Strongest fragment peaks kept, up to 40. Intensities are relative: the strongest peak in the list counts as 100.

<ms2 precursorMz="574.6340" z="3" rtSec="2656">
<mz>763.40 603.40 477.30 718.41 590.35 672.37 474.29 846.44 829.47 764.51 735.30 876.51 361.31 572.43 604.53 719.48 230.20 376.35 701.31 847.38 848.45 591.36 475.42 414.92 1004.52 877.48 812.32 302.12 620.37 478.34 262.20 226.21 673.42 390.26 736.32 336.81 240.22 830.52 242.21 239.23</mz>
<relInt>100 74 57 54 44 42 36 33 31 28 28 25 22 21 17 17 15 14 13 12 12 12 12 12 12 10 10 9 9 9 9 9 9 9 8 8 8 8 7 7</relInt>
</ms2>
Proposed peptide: [TMT6plex]-MIEC[Carbamidomethyl]IQQLSQSR - very high
PTMs: a TMT 6/10/11-plex tag on the N-terminus and carbamidomethylation on C4
Calculated mass: 1720.8803 Da
Precursor mass error: -0.1 ppm
Intensity explained: 82%
Backbone bonds with an ion: 10 of 11
Protein match: Deoxynucleoside triphosphate triphosphohydrolase SAMHD1 (Samhd1, Q60710)
Location: 132-143
Neutral mass: 1720.880 Da
Order not shown by the fragments: S11-R12
Labelled peaks: y4 2+ = 239.23, y2 = 262.20, b1 = 361.31, y3 = 390.26, y7-H2O 2+ = 414.92, b2 = 474.29, b2 M+1 = 475.42, y4 = 477.30, y4 M+1 = 478.34, y5-H2O = 572.43, y5 = 590.35, y5 M+1 = 591.36, b3 = 603.40, b3 M+1 = 604.53, y11-H2O 2+ = 672.37, y6 = 718.41, y6 M+1 = 719.48, b4 = 763.40, b4 M+1 = 764.51, y7-NH3 = 829.47, y7-NH3 M+1 = 830.52, y7 = 846.44, y7 M+1 = 847.38, b5 = 876.51, b5 M+1 = 877.48, b6 = 1004.52

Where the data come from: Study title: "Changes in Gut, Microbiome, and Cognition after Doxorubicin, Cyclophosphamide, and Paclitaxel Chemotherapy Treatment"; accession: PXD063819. Material from Mus musculus was analysed. The digest was prepared with trypsin. Tandem mass spectra were obtained on Orbitrap Eclipse. The fragment scans are low resolution (about ±0.5 m/z).